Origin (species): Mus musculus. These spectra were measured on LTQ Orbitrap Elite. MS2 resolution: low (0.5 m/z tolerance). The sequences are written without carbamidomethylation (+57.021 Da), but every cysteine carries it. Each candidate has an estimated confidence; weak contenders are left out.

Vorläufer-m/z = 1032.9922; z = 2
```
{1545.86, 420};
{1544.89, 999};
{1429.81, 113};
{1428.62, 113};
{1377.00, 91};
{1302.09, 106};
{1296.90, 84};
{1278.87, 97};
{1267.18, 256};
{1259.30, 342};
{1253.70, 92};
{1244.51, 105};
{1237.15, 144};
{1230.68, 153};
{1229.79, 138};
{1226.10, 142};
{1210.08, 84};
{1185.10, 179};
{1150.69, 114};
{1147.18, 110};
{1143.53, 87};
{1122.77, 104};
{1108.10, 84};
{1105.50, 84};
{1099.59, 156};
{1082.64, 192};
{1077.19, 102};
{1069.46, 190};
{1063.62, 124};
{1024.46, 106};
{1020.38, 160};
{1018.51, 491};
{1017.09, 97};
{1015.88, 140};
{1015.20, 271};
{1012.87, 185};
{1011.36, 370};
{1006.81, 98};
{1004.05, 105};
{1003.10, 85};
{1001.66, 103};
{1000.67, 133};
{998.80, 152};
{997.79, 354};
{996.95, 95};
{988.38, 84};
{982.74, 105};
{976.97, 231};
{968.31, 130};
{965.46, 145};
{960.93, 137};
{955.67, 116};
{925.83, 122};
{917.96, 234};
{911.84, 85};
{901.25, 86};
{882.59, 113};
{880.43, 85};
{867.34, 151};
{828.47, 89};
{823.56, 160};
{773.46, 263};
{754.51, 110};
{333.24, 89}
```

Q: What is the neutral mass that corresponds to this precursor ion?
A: A neutral mass of 2063.970 Da follows from (m/z − 1.00728) × 2.

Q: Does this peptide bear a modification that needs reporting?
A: No reportable modification.

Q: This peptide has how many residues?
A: A total of 18 residues.

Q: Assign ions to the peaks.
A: 754.51 -> y6 | 882.59 -> y7 | 1011.36 -> y8 | 1082.64 -> y9 | 1229.79 -> y10 | 1377.00 -> y11 | 1544.89 -> y13 | 823.56 -> y14++ | 867.34 -> y15++ | 333.24 -> b3 | 1429.81 -> y12-H2O | 965.46 -> b9-H2O | 1545.86 -> y13 isotope

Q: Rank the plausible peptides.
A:
* CATSTPAFFAEKLYEAMK (0.99)